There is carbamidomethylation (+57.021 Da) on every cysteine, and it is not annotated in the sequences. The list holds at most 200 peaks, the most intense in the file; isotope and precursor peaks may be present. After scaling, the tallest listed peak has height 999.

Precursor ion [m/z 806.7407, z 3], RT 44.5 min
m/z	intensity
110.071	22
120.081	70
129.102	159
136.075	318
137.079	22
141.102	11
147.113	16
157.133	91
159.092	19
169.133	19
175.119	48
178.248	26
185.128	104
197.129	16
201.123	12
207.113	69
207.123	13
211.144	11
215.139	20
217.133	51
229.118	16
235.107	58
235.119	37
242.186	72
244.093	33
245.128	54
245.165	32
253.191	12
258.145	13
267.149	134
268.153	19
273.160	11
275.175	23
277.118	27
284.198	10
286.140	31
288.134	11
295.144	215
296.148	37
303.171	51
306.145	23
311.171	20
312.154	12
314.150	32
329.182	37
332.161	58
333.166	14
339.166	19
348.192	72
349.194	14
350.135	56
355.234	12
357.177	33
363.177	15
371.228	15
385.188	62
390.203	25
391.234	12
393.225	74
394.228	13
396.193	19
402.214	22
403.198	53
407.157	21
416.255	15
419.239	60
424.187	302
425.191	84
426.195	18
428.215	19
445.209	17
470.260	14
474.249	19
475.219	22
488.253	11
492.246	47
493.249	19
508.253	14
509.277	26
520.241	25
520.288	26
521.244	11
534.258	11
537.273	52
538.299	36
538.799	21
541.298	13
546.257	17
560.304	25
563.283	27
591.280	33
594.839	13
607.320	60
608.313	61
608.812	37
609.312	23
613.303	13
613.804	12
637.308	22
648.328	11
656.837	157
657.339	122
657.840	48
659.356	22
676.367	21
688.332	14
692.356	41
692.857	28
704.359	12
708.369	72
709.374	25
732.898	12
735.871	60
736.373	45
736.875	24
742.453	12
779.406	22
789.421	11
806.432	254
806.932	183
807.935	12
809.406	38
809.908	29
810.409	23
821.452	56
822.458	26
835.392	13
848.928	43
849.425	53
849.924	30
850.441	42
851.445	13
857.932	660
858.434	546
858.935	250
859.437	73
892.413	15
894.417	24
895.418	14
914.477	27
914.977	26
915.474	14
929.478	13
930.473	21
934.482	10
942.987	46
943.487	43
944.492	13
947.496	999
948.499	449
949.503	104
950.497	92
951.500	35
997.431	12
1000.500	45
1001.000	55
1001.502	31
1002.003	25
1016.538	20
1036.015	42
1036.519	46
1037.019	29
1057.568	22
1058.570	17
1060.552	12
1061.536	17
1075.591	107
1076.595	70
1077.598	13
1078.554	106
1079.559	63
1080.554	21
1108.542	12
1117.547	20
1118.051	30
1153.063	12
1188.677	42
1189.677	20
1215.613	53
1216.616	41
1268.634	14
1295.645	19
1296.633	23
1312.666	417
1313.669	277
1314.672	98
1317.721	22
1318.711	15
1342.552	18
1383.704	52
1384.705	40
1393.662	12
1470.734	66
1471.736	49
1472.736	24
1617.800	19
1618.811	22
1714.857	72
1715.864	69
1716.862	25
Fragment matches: 175.119 y1 +R, 419.239 y3 +PF, 520.288 y4 +T, 607.320 y5 +S, 708.369 y6 +T, 821.452 y7 +L, 1078.554 y9 +QE, 1215.613 y10 +H, 608.313 y10++, 1312.666 y11 +P, 656.837 y11++, 1383.704 y12 +A, 692.356 y12++, 1470.734 y13 +S, 735.871 y13++, 1617.800 y14 +F, 809.406 y14++, 1714.857 y15 +P, 857.932 y15++, 914.477 y16++ +L, 942.987 y17++ +G, 1036.015 y19++ +AD, 1117.547 y20++ +Y, 1153.063 y21++ +A, 185.128 b2 +LA, 348.192 b3 +Y, 534.258 b5 +AD, 591.280 b6 +G, 704.359 b7 +L, 1000.500 b19++, 402.214 y3-NH3, 1060.552 y9-H2O, 1061.536 y9-NH3, 1295.645 y11-NH3, 648.328 y11-NH3++, 848.928 y15-H2O++, 849.425 y15-NH3++, 1108.542 y20-H2O++, 930.473 b9-H2O, 157.133 a2, 563.283 a6, 676.367 a7, 197.129 int(LT-H2O), 207.113 int(AY-CO), 207.123 int(PH-CO), 211.144 int(LP), 215.139 int(LT), 217.133 int(PF-CO), 235.107 int(AY), 235.119 int(PH), 244.093 int(ADG), 245.128 int(PF), 286.140 int(DGL), 306.145 int(AYA), 314.150 int(PFS-H2O), 332.161 int(PFS), 350.135 int(YAD), 357.177 int(ADGL), 363.177 int(PHQ), 403.198 int(PFSA), 407.157 int(YADG), 637.308 int(PFSAPH), 110.071 imm(H), 120.081 imm(F), 136.075 imm(Y), 137.079 imm(Y) 13C, 333.166 int(PFS) 13C, 349.194 b3 13C, 608.812 y10++ 13C, 609.312 y10++ 13C2, 657.339 y11++ 13C, 657.840 y11++ 13C2, 692.857 y12++ 13C, 709.374 y6 13C, 736.373 y13++ 13C, 736.875 y13++ 13C2, 809.908 y14++ 13C, 810.409 y14++ 13C2, 822.458 y7 13C, 849.924 y15-NH3++ 13C, 858.434 y15++ 13C, 858.935 y15++ 13C2, 859.437 y15++ 13C3, 914.977 y16++ 13C, 915.474 y16++ 13C2, 943.487 y17++ 13C, 1001.000 b19++ 13C, 1001.502 b19++ 13C2, 1002.003 b19++ 13C3, 1036.519 y19++ 13C, 1037.019 y19++ 13C2, 1079.559 y9 13C, 1080.554 y9 13C2, 1118.051 y20++ 13C, 1216.616 y10 13C, 1313.669 y11 13C, 1314.672 y11 13C2, 1384.705 y12 13C, 1471.736 y13 13C, 1472.736 y13 13C2, 1618.811 y14 13C, 1715.864 y15 13C, 1716.862 y15 13C2
Rank 1: LAYADGLPFSAPHQELTSTPFR
Estimated confidence: confident
Formula: C111H164N28O33; Mass error: -0.5 ppm; Cleavages seen: 18 of 21
Probably mixed in: FFELKPAATVDAFR, charge 2, m/z 806.43; its peaks: 295.144 b2, 393.225 y3, 424.187 b3, 508.253 y4, 537.273 b4, 779.406 y7, 850.441 y8, 947.496 y9, 1075.591 y10, 1188.677 y11, 1317.721 y12

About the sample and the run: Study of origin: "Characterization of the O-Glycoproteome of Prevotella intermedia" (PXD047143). The sample was sourced from Prevotella intermedia ATCC 25611 = DSM 20706. The sample: strain: ATCC 25611. Digestion enzyme: trypsin. Data acquired on Orbitrap Fusion Lumos.